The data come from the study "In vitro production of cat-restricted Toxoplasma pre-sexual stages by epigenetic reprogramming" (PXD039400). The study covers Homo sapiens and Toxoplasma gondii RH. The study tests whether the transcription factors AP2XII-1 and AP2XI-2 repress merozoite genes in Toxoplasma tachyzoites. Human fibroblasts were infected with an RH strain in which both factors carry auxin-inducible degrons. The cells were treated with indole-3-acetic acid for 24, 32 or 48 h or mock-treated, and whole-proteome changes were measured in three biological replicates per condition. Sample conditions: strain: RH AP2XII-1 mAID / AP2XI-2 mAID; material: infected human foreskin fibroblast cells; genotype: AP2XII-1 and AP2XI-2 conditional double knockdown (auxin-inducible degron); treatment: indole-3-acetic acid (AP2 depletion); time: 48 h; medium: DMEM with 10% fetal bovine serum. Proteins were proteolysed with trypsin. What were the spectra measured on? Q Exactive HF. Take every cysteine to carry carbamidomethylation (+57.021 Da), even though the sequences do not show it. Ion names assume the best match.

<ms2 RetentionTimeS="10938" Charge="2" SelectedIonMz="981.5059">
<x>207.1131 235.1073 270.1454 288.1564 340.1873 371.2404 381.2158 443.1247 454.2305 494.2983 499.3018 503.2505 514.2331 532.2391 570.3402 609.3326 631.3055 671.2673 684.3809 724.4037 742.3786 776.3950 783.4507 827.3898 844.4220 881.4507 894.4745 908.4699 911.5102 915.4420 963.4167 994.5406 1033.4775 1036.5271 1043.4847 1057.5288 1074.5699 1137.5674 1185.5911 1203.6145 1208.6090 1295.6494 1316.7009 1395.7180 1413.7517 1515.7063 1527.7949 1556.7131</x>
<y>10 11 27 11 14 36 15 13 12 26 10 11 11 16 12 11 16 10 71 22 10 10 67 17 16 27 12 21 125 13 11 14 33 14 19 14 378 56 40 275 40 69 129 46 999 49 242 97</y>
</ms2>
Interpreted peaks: 371.2404 is y3 +PVR | 499.3018 is y4 +Q | 570.3402 is y5 +A | 684.3809 is y6 +N | 783.4507 is y7 +V | 911.5102 is y8 +Q | 1074.5699 is y9 +Y | 1203.6145 is y10 +E | 1316.7009 is y11 +L | 1413.7517 is y12 +P | 1527.7949 is y13 +N | 894.4745 is y15++ +LF | 288.1564 is b3 +SSL | 270.1454 is b3-H2O | 532.2391 is b5-NH3 | 742.3786 is b7-NH3 | 340.1873 is PLE internal | 454.2305 is NPLE internal | 503.2505 is PLEY internal
Sequence: SSLFNPLEYQVNAQPVR (prob. 0.99)
Chemical formula: C88H136N24O27 | Precursor mass error: -1.7 ppm | Intensity explained: 77% | Protein: phenylalanine--tRNA ligase (BN1205_050870, A0A125YXZ8) | Precursor neutral mass: 1960.997 Da
Probably mixed in: SFITGYSATQDDAIIFSK, 2+, precursor 982.49. Ions: 235.1073 is b2 | 381.2158 is y3 | 494.2983 is y4 | 908.4699 is y8 | 1036.5271 is y9 | 1295.6494 is y12